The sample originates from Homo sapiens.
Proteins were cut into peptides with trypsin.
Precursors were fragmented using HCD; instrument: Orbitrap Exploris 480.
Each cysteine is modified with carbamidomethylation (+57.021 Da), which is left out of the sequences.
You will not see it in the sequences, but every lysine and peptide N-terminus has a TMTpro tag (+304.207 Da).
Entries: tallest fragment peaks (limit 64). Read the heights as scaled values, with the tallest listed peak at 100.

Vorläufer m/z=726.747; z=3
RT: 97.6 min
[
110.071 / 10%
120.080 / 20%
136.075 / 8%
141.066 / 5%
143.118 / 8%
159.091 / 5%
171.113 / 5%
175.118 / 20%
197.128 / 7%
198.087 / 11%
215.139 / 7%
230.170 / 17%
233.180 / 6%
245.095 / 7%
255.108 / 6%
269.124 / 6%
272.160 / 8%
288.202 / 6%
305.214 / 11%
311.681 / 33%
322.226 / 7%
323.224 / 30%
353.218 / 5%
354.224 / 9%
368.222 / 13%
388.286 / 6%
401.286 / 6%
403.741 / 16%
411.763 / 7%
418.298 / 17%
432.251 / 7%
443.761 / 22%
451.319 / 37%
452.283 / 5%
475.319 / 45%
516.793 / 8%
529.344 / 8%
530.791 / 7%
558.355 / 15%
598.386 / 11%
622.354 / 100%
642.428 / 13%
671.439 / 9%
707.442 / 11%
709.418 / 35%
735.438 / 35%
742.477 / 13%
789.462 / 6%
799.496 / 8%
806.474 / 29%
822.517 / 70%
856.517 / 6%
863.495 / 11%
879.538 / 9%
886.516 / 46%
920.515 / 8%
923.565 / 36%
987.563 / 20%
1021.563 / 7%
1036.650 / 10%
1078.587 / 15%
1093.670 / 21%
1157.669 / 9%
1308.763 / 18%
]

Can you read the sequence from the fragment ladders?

From precursor m/z 726.747 and charge 3+, the neutral mass comes to 2177.219 Da.

y ions, from the C-terminus, starting at water plus a proton (19.018):
y1 175.118: +156.100 = R
y2 288.202: +113.084 = L/I
y3 401.286: +113.084 = L/I
y4 529.344: +128.058 = Q
y5 642.428: +113.084 = L/I
y6 789.462: +147.034 = M(+15.99)
y7 886.516: +97.054 = P
y8 987.563: +101.047 = T
y10 1157.669: +170.106 = a gap consistent with A + V, or G + L/I
Final y -> MH+: 1020.56 = a gap, not read here

b-ion ladder, read starting at the N-terminus, from a single proton (1.007):
b1 418.298: +417.291 = L/I with the terminal +304.21
b2 475.319: +57.021 = G
b3 622.354: +147.035 = M(+15.99)
b4 735.438: +113.084 = L/I
b5 806.474: +71.036 = A
b6 863.495: +57.021 = G
b7 920.515: +57.020 = G
b8 1021.563: +101.048 = T
b9 1078.587: +57.024 = G

Given the precursor mass, the b ion at 1078.587 and the y ion at 987.563 break bonds that are 113.08 apart: L/I

The matching peptide is LGM[+15.9949]IAGGTGITPM[+15.9949]LQLIR; 2177.224 Da is its calculated mass. These steps cannot tell L from I.

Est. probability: 99%
What each peak is: 143.118: int. GI-CO; 171.113: int. GI; 175.118: y1; 197.128: int. IT-H2O; 215.139: int. IT; 245.095: int. PM[+15.9949]; 272.160: int. TGI; 288.202: y2; 305.214: cleaved tag; 401.286: y3; 411.763: y7-CH4SO 2+; 418.298: b1; 443.761: y7 2+; 475.319: b2; 529.344: y4; 558.355: b3-CH4SO; 622.354: b3; 642.428: y5; 671.439: b4-CH4SO; 707.442: a4; 735.438: b4; 742.477: b5-CH4SO; 789.462: y6; 799.496: b6-CH4SO; 806.474: b5; 822.517: y7-CH4SO; 856.517: b7-CH4SO; 863.495: b6; 886.516: y7; 920.515: b7; 923.565: y8-CH4SO; 987.563: y8; 1021.563: b8; 1036.650: y9-CH4SO; 1078.587: b9; 1093.670: y10-CH4SO; 1157.669: y10; 1308.763: y13-CH4SO